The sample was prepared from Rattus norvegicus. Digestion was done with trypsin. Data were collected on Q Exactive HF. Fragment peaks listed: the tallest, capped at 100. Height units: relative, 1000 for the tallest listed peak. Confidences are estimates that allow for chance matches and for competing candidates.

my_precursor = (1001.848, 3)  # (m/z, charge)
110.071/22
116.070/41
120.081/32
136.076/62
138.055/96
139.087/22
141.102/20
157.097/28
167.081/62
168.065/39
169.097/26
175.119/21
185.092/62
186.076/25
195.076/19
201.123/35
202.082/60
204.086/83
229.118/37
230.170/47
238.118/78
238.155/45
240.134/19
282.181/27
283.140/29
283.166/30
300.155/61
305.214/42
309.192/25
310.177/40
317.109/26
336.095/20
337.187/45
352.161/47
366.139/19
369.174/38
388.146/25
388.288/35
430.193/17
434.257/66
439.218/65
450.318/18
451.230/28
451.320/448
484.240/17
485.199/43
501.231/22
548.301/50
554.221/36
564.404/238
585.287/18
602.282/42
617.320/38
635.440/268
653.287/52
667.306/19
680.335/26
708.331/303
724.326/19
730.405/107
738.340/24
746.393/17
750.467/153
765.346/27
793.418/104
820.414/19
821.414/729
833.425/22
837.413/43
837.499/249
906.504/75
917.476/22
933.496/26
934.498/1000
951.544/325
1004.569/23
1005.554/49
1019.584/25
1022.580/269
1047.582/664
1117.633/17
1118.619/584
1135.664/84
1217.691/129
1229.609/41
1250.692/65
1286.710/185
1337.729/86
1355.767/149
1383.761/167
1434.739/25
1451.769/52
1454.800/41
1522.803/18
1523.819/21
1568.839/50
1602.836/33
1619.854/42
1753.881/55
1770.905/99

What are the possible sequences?
[TMTpro]-ENC[Carbamidomethyl]LILAVS[Phospho]PANSDLANSDALK[TMTpro] 99%

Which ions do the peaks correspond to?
[(141.10, "int(PA-CO)"), (169.10, "int(PA)"), (201.12, "int(DL-CO)"), (202.08, "int(NS)"), (229.12, "int(DL)"), (283.14, "int(PAN)"), (300.16, "int(DLA)"), (305.21, "whole tag"), (317.11, "int(NSD)"), (336.10, "int(S[Phospho]PA)"), (388.15, "int(ANSD)"), (430.19, "int(NSDL)"), (434.26, "b1+"), (451.32, "y1+"), (485.20, "int(PANSD)"), (548.30, "b2+"), (564.40, "y2+"), (635.44, "y3+"), (680.34, "a3+"), (708.33, "b3+"), (750.47, "y4+"), (793.42, "a4+"), (821.41, "b4+"), (837.50, "y5+"), (906.50, "a5+"), (917.48, "b5-NH3+"), (934.50, "b5+"), (951.54, "y6+"), (1004.57, "y7-H2O+"), (1005.55, "y7-NH3+"), (1019.58, "a6+"), (1022.58, "y7+"), (1047.58, "b6+"), (1118.62, "b7+"), (1135.66, "y8+"), (1217.69, "b8+"), (1250.69, "y9+"), (1286.71, "b9-H3PO4+"), (1337.73, "y10+"), (1383.76, "b10-H3PO4+"), (1434.74, "y11-NH3+"), (1451.77, "y11+"), (1454.80, "b11-H3PO4+"), (1522.80, "y12+"), (1523.82, "y12+ 13C"), (1568.84, "b12-H3PO4+"), (1602.84, "y13-NH3+"), (1619.85, "y13+"), (1770.91, "b14-H3PO4+")]

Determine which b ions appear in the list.
b1, b2, b3, b4, b5, b6, b7 and b8.